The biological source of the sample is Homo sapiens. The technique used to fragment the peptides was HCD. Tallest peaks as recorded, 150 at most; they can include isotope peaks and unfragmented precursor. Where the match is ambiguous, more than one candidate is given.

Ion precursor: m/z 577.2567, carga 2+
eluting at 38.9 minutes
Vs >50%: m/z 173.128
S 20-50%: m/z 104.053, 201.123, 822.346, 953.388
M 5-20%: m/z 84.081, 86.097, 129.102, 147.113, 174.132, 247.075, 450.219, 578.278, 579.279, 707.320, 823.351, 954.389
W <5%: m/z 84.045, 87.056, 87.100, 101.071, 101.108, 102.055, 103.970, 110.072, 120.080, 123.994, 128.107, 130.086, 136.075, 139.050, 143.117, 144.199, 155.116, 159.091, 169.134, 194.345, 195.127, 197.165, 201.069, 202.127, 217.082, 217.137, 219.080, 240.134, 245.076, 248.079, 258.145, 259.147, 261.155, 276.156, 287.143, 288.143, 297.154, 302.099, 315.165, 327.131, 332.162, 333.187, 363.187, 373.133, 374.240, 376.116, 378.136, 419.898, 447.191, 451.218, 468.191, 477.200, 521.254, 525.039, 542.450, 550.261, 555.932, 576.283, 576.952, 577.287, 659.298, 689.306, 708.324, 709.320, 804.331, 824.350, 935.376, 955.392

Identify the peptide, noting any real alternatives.
  SLMDEGASSEK 0.99

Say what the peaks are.
- 84.05: E-H2O immonium
- 84.08: K-NH3 immonium
- 86.10: L/I immonium
- 87.10: L/I immonium 13C
- 101.11: K immonium
- 102.06: E immonium
- 104.05: M immonium
- 129.10: y1-H2O+
- 130.09: y1-NH3+
- 147.11: y1+
- 173.13: a2+
- 174.13: a2+ 13C
- 201.12: b2+
- 202.13: b2+ 13C
- 217.08: SE internal
- 219.08: MD-CO internal
- 245.08: DE internal
- 247.08: MD internal
- 248.08: MD internal 13C
- 258.15: y2-H2O+
- 259.15: y2-H2O+ 13C
- 276.16: y2+
- 302.10: DEG internal
- 332.16: b3+
- 363.19: y3+
- 373.13: DEGA internal
- 376.12: MDE internal
- 447.19: b4+
- 450.22: y4+
- 451.22: y4+ 13C
- 468.19: y9-H2O++
- 477.20: y9++
- 521.25: y5+
- 689.31: y7-H2O+
- 707.32: y7+
- 708.32: y7+ 13C
- 804.33: y8-H2O+
- 822.35: y8+
- 823.35: y8+ 13C
- 824.35: y8+ 13C2
- 935.38: y9-H2O+
- 953.39: y9+
- 954.39: y9+ 13C
- 955.39: y9+ 13C2

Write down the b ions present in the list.
b2, b3 and b4.

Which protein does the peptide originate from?
Retinoblastoma-binding protein 5 (RBBP5, Q15291), residues 426 to 436.